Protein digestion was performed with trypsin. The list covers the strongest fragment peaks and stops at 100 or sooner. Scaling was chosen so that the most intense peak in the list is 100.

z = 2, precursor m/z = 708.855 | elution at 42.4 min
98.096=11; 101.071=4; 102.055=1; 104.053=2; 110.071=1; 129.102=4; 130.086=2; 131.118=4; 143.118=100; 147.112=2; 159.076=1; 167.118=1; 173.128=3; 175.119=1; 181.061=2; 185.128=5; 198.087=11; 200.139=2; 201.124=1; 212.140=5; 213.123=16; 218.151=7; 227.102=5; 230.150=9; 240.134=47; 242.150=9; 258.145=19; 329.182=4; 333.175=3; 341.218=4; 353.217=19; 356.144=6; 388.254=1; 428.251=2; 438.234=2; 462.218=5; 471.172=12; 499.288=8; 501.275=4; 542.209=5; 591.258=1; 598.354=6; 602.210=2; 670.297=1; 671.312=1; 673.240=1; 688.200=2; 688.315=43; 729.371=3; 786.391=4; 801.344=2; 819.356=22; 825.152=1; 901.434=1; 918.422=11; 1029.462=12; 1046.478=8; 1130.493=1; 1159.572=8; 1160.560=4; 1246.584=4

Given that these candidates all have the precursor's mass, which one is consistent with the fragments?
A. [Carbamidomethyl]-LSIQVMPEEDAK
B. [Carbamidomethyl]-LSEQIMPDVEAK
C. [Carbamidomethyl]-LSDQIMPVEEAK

Option A. Matched ions (b and y): 14 for A, 5 for B and 5 for C.

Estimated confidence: 0.90
Annotation:
Imm-Q	101.071
Imm-E	102.055
Imm-M	104.053
y1-H2O	129.102
y1-NH3	130.086
a1	143.118
y1	147.112
y2-H2O	200.139
y2-NH3	201.124
y2	218.151
internal PE	227.102
a2	230.150
b2-H2O	240.134
internal IQ	242.150
b2	258.145
internal SIQ	329.182
y3	333.175
internal IQV	341.218
b3-H2O	353.217
internal PEE	356.144
internal SIQV	428.251
y4	462.218
internal PEED	471.172
b4	499.288
internal PEEDA	542.209
y5	591.258
b5	598.354
y6-H2O	670.297
y6	688.315
y7-H2O	801.344
y7	819.356
y8	918.422
y9-NH3	1029.462
y9	1046.478
y10	1159.572
y11	1246.584